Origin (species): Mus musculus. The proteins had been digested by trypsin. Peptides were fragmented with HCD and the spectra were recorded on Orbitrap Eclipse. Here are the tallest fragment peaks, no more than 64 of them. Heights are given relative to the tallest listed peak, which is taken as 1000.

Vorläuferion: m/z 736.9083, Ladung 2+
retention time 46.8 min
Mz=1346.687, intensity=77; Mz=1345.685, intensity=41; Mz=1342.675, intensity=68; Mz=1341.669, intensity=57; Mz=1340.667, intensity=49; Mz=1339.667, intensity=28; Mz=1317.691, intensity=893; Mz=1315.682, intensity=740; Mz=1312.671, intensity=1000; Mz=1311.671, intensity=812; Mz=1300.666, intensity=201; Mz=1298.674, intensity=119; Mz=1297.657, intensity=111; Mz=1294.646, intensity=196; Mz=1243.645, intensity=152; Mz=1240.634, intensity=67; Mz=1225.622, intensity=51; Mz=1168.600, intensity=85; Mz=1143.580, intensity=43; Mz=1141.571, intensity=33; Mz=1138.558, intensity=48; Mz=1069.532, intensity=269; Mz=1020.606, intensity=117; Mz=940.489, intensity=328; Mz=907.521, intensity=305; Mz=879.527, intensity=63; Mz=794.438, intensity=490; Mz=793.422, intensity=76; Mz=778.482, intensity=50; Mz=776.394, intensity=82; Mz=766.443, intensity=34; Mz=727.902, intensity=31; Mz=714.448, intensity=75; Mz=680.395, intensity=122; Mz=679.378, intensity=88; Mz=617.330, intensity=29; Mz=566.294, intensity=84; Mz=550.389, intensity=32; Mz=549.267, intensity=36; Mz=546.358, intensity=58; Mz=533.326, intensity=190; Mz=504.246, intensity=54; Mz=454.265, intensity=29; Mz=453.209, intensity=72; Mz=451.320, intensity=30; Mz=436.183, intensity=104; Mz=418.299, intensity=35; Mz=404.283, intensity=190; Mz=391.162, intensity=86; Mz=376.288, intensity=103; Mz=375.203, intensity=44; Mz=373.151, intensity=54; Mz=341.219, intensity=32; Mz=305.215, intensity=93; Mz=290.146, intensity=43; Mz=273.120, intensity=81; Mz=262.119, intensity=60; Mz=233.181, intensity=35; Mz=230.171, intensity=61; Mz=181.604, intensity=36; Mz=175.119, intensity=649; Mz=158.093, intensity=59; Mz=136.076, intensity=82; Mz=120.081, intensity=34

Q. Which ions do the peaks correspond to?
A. 175.12 y1 | 794.44 b4 | 940.49 y7 | 907.52 b5 | 1069.53 y8 | 533.33 b2 | 404.28 b1 | 680.40 b3 | 1020.61 b6 | 436.18 y3-NH3 | 376.29 a1 | 305.22 intact tag | 679.38 y5 | 391.16 int EFN | 566.29 y4 | 776.39 y6-NH3 | 136.08 imm(Y) | 273.12 y2-NH3 | 793.42 y6 | 453.21 y3 | 879.53 a5 | 158.09 y1-NH3 | 373.15 int EFN-H2O | 504.25 int EFNL | 375.20 int FNL | 290.15 y2 | 549.27 y4-NH3 | 766.44 a4 | 120.08 imm(F) | 341.22 int NLL | 727.90 prec-H2O++

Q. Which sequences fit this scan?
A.
1. [+304.2071]-VEFNLLYDR | 0.99